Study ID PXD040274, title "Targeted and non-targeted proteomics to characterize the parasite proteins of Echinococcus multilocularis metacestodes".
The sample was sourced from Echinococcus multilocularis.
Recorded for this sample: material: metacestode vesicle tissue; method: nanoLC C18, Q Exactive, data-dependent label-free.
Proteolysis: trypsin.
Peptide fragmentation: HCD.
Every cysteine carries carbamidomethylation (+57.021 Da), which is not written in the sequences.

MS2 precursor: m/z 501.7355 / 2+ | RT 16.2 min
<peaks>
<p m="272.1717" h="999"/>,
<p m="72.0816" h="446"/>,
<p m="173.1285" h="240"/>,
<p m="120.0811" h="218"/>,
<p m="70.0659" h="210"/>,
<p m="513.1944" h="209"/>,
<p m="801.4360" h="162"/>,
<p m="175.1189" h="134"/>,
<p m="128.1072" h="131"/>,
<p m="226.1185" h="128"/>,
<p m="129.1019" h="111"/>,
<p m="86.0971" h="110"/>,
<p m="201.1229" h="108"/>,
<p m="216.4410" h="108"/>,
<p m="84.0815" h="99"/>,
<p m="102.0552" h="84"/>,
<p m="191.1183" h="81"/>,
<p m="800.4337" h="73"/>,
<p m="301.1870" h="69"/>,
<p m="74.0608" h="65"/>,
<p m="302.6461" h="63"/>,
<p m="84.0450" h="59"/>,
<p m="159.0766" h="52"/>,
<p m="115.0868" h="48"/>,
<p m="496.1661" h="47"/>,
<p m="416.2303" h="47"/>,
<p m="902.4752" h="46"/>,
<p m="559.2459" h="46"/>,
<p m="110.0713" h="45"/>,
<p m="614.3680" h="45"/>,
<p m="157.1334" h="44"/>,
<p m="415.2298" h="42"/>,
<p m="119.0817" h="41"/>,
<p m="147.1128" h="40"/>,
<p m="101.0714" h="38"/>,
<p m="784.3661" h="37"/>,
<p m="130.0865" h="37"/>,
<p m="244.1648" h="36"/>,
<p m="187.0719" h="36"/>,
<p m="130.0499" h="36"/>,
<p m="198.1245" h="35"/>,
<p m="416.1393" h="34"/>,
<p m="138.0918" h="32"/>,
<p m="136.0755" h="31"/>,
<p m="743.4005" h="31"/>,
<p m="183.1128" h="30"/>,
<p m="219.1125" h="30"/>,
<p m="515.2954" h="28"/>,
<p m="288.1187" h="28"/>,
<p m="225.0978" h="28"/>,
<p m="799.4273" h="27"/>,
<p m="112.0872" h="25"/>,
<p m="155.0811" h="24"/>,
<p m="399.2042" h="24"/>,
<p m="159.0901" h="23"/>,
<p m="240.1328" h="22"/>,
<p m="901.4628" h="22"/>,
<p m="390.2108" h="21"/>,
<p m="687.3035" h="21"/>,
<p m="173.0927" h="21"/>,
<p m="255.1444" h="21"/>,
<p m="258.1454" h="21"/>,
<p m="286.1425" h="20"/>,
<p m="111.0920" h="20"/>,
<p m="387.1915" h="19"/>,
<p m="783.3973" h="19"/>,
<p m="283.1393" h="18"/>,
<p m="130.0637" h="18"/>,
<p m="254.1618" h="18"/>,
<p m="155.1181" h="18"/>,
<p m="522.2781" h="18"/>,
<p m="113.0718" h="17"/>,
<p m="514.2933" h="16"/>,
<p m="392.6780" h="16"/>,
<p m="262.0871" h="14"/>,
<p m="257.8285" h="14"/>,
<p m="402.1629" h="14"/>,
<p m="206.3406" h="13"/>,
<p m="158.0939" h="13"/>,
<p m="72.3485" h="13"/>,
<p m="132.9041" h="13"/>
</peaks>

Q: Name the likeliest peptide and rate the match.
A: FAPQGDDPR - high

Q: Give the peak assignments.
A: y(2) at 272.1717; imm F at 120.0811; imm P at 70.0659; internal PQGDD at 513.1944; y(1) at 175.1189; a(2) at 191.1183; imm Q-NH3 at 84.0450; y(5) at 559.2459; imm Q at 101.0714; internal QGDD at 416.1393; b(2) at 219.1125; imm R-NH3 at 112.0872; y(6) at 687.3035; y(2)-NH3 at 255.1444; internal PQG at 283.1393; y(2)-H2O at 254.1618; y(7)^2+ at 392.6780; y(1)-NH3 at 158.0939
Likely interfering peptide: VTGEVVNGPK, 2+, precursor 500.28. Ions: y(1) at 147.1128; b(2) at 201.1229; y(2) at 244.1648; b(3) at 258.1454; y(3) at 301.1870; y(4) at 415.2298; y(8) at 799.4273